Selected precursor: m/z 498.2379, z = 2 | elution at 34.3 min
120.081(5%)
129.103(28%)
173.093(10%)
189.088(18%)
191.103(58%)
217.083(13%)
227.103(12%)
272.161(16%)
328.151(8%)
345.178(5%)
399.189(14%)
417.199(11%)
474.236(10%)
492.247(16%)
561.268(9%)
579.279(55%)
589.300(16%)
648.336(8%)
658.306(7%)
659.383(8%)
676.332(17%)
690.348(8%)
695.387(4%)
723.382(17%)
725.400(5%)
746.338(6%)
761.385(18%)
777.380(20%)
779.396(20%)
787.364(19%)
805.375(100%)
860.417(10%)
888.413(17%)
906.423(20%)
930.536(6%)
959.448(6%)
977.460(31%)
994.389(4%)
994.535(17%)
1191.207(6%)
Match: SEKFSPETA - 99%
PTMs: none
Calculated mass: 994.4607 Da
Bond coverage: 7 of 8
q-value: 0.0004
Protein: Suppressor of tumorigenicity 7 protein-like (ST7L, Q8TDW4)
Species: Homo sapiens
Order not fixed by the main ion series: S1-E2
Peaks accounted for: 120.08 = imm(F) | 173.09 = y2-H2O | 189.09 = a2 | 191.10 = y2 | 217.08 = b2 | 227.10 = int. PE | 328.15 = b3-NH3 | 345.18 = b3 | 399.19 = y4-H2O | 417.20 = y4 | 474.24 = b4-H2O | 492.25 = b4 | 561.27 = b5-H2O | 579.28 = b5 | 648.34 = a6 | 676.33 = b6 | 761.39 = y7-H2O | 777.38 = a7 | 779.40 = y7 | 787.36 = b7-H2O | 805.38 = b7 | 888.41 = b8-H2O | 906.42 = b8

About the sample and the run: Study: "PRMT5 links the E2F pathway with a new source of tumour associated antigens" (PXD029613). Species: Homo sapiens. Sample conditions: strain: HCT116; material: colon cancer cells. Digestion enzyme: none used. Spectra were acquired on Orbitrap Fusion Lumos.